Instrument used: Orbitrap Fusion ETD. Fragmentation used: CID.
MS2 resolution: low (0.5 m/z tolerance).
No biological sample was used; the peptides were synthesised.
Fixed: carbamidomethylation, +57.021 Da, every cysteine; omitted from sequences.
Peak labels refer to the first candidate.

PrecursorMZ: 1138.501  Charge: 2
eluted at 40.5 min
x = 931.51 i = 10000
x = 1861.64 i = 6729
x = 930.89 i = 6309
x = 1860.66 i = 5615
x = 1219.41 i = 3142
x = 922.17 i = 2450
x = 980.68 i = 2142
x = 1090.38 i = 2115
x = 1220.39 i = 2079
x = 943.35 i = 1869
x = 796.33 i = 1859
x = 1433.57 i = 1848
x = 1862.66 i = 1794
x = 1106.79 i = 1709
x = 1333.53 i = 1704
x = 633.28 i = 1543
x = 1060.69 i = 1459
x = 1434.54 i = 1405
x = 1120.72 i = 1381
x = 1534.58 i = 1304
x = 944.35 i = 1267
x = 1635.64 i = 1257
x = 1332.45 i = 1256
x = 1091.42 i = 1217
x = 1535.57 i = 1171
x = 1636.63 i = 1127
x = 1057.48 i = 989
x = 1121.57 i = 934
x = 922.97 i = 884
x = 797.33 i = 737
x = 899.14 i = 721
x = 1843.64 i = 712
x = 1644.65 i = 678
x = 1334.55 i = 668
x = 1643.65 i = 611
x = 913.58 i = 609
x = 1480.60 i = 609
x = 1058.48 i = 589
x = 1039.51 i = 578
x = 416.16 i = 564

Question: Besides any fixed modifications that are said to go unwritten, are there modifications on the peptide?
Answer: Yes. Reportable: oxidation on M12.

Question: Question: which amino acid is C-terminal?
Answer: It is arginine (R).

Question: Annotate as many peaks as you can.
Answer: 633.28 is y5; 796.33 is y6 +Y; 943.35 is y7 +F; 1090.38 is y8 +M(+15.99); 1219.41 is y9 +E; 1332.45 is y10 +L; 1433.57 is y11 +T; 1534.58 is y12 +T; 1635.64 is y13 +T; 1860.66 is y15 +PQ; 930.89 is y15++; 980.68 is y16++ +V; 1060.69 is y17++ +C; 416.16 is b4; 1057.48 is b10; 1333.53 is b12 +EM(+15.99); 1480.60 is b13 +F; 1643.65 is b14 +Y; 1843.64 is y15-NH3; 1039.51 is b10-H2O; 797.33 is y6 M+1; 1058.48 is b10 M+1; 1091.42 is y8 M+1; 1220.39 is y9 M+1; 1334.55 is b12 M+1; 1434.54 is y11 M+1; 1535.57 is y12 M+1; 1636.63 is y13 M+1; 1644.65 is b14 M+1; 1861.64 is y15 M+1

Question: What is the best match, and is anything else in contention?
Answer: GVCVPQTTTLEM(+15.99)FYNDNDR
Reliability: 99%